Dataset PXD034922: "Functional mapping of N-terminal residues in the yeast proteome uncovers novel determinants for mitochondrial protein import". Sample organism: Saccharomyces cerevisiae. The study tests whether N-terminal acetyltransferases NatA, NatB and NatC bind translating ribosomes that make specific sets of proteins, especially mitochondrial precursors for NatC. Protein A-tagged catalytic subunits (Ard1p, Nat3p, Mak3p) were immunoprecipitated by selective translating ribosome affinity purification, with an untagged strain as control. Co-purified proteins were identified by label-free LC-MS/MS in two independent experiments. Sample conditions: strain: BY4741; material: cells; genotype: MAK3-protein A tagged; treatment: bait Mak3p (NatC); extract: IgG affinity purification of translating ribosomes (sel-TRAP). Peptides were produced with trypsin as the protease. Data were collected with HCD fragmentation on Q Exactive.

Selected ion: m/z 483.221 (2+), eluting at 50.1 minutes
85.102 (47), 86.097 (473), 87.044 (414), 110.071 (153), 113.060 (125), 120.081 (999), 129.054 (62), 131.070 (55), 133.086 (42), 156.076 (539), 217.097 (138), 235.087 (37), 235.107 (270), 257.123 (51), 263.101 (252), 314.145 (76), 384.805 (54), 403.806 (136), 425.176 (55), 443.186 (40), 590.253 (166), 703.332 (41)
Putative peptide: FDLFEGTH
Reliability: 0.99
Modified residues: none
Theoretical neutral mass: 964.4290 Da
Matched intensity: 74%
Species: Saccharomyces cerevisiae
Neutral mass: 964.427 Da
Peptide ends: one end was not made by the enzyme
Residues the ladder does not order: F1-D2
Peak annotations:
86.097  immonium L/I
110.071  immonium H
120.081  immonium F
156.076  y1+
235.107  a2+
257.123  y2+
263.101  b2+
314.145  y3+
425.176  y4-H2O+
443.186  y4+
590.253  y5+
703.332  y6+